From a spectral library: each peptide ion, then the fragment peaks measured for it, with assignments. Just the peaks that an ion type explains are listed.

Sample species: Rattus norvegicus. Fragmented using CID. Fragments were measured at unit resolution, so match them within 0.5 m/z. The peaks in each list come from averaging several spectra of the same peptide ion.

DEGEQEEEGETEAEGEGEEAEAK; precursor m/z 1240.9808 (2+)
#1 733.2 | 0.421 (y7)
#2 734.1 | 0.220 (y7 isotope)
#3 800.0 | 0.218 (b7-NH3)
#4 817.1 | 0.178 (b7)
#5 919.3 | 1.000 (y9)
#6 928.1 | 0.207 (b8-H2O)
#7 1030.2 | 0.199 (y10-H2O)
#8 1048.4 | 0.154 (y10)
#9 1114.3 | 0.416 (b10-H2O)
#10 1119.2 | 0.618 (y11)
#11 1120.0 | 0.379 (y11 isotope)
#12 1132.3 | 0.623 (b10)
#13 1215.3 | 0.251 (b11-H2O)
#14 1344.2 | 0.284 (b12-H2O)
#15 1349.3 | 0.823 (y13)
#16 1350.3 | 0.778 (y13 isotope)
#17 1362.2 | 0.321 (b12)
#18 1433.2 | 0.513 (b13)
#19 1562.5 | 0.619 (b14)
#20 1563.4 | 0.236 (b14 isotope)
#21 1619.5 | 0.157 (b15)
#22 1793.5 | 0.145 (y17)
#23 1934.5 | 0.171 (b18)
How sure: almost certain

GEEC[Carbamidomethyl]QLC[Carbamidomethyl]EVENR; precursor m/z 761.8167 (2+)
#1 289.2 | 0.262 (y2)
#2 400.3 | 0.128 (y3-H2O)
#3 418.3 | 0.669 (y3)
#4 500.3 | 0.094 (y4-NH3)
#5 517.3 | 0.460 (y4)
#6 518.4 | 0.110 (y4 isotope)
#7 604.3 | 0.351 (b5)
#8 628.3 | 0.134 (y5-H2O)
#9 646.4 | 0.413 (y5)
#10 647.3 | 0.116 (y5 isotope)
#11 668.9 | 0.194 (y10^2)
#12 699.4 | 0.121 (b6-H2O)
#13 700.3 | 0.135 (b6-NH3)
#14 717.3 | 0.452 (b6)
#15 718.3 | 0.117 (b6 isotope)
#16 789.4 | 0.100 (y6-NH3)
#17 806.3 | 1.000 (y6)
#18 807.4 | 0.163 (y6 isotope)
#19 877.4 | 0.180 (b7)
#20 919.4 | 0.492 (y7)
#21 920.5 | 0.099 (y7 isotope)
#22 1006.3 | 0.189 (b8)
#23 1047.5 | 0.216 (y8)
#24 1087.4 | 0.132 (b9-H2O)
#25 1105.3 | 0.552 (b9)
#26 1106.4 | 0.161 (b9 isotope)
#27 1207.5 | 0.139 (y9)
#28 1234.4 | 0.258 (b10)
#29 1348.4 | 0.098 (b11)
How sure: almost certain